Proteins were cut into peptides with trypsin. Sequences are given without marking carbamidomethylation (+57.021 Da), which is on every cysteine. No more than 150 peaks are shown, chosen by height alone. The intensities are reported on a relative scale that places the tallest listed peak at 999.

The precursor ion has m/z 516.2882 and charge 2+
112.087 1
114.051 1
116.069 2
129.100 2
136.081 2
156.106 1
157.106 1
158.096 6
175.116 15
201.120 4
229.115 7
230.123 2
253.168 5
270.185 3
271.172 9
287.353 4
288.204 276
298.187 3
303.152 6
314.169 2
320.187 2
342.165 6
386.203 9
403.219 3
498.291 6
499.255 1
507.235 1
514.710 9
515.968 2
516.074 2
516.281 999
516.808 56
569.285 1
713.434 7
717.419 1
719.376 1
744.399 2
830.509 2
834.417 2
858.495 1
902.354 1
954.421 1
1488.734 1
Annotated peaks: 288.204: y2; 175.116: y1; 271.172: y2-NH3; 158.096: y1-NH3; 201.120: b2; 744.399: b6; 112.087: R-NH3 immonium; 157.106: y1-H2O
Candidate: LSSYHRLR
Certainty: 0.80
Not ruled out: anything else, probability 0.20
Precursor neutral mass: 1030.562 Da